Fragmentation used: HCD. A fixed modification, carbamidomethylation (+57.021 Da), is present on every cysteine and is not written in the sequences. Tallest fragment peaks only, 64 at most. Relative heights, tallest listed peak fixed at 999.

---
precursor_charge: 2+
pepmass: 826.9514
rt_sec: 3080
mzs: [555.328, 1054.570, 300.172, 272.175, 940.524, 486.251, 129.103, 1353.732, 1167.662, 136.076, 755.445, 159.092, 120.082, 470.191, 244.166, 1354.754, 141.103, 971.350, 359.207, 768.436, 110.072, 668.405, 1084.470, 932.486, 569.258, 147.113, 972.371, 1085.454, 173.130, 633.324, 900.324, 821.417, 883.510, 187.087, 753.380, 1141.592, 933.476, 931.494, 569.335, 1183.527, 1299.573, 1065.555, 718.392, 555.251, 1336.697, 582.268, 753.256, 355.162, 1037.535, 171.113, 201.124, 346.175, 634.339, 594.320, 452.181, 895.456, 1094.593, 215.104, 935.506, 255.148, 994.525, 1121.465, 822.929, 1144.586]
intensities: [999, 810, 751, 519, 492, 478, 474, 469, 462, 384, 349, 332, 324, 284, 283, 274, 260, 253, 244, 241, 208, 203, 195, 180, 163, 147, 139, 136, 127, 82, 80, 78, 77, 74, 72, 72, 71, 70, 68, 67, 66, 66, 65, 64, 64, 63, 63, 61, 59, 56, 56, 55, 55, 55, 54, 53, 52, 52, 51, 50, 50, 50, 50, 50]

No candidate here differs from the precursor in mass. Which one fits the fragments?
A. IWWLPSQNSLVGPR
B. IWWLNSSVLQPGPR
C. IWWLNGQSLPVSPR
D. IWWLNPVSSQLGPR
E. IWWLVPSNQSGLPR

C, i.e. IWWLNGQSLPVSPR. Counting the matched b and y ions gives 6 for A, 7 for B, 12 for C, 7 for D and 6 for E.

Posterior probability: 99%
Ion assignments: 555.328: y5, 1054.570: y10, 300.172: b2, 272.175: y2, 940.524: y9, 486.251: b3, 1353.732: y12, 1167.662: y11, 755.445: y7, 159.092: Imm-W, 359.207: y3, 668.405: y6, 173.130: int(SL-CO), 883.510: y8, 753.380: b6-NH3, 1336.697: y12-NH3, 1037.535: y10-NH3, 201.124: int(SL), 255.148: y2-NH3